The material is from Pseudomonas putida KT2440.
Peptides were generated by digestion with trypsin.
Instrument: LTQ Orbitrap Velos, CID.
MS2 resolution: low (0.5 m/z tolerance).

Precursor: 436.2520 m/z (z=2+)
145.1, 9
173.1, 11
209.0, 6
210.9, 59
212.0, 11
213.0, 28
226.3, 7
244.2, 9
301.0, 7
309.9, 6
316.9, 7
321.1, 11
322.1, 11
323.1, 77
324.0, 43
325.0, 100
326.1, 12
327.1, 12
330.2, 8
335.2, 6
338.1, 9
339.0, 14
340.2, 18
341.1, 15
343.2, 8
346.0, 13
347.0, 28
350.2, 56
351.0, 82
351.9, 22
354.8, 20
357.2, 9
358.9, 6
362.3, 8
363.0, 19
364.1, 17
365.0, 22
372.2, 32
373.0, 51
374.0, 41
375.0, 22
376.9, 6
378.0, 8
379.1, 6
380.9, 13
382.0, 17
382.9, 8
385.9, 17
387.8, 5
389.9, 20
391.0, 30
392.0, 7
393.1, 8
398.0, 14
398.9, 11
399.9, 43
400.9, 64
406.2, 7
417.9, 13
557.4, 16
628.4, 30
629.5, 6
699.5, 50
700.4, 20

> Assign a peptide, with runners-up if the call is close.
1) TAAAK[+57.0215]PAGK | 90%

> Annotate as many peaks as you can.
372.2 = y4; 557.4 = y5; 628.4 = y6; 699.5 = y7; 350.2 = y7(2+); 385.9 = y8(2+); 173.1 = b2; 244.2 = b3; 226.3 = b3-H2O; 145.1 = a2; 629.5 = y6 13C; 700.4 = y7 13C